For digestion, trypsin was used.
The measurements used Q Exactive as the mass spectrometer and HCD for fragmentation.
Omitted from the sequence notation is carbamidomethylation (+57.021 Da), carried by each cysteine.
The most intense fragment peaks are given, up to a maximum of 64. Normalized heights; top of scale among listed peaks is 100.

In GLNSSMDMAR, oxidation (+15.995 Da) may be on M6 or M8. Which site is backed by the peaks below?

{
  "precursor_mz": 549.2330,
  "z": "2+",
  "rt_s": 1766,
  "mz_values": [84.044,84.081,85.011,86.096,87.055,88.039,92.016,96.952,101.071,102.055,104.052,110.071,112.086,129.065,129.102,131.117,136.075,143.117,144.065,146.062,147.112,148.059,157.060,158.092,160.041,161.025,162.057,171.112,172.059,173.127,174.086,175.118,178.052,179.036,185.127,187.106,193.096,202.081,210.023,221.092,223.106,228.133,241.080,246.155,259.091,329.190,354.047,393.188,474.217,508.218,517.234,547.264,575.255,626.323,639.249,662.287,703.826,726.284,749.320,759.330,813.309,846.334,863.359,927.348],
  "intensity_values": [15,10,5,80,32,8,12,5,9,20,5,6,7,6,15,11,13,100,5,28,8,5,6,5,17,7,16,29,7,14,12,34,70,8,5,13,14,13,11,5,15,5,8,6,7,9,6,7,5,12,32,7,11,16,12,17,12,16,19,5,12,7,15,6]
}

The assignment to M8 agrees with y3 at 393.188 and y4 at 508.218, while the assignment to M6 does not. Site: M8. Peptide: GLNSSMDM[+15.9949]AR.

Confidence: 0.90
Assignments:
175.118 y1
246.155 y2
393.188 y3
508.218 y4
639.249 y5
726.284 y6
813.309 y7
927.348 y8
171.112 b2
158.092 y1-NH3
329.190 y3-CH4SO
575.255 y5-CH4SO
662.287 y6-CH4SO
749.320 y7-CH4SO
863.359 y8-CH4SO
143.117 a2
517.234 precursor-CH4SO 2+
86.096 Imm-L/I
87.055 Imm-N
88.039 Imm-D
104.052 Imm-M
112.086 Imm-R-NH3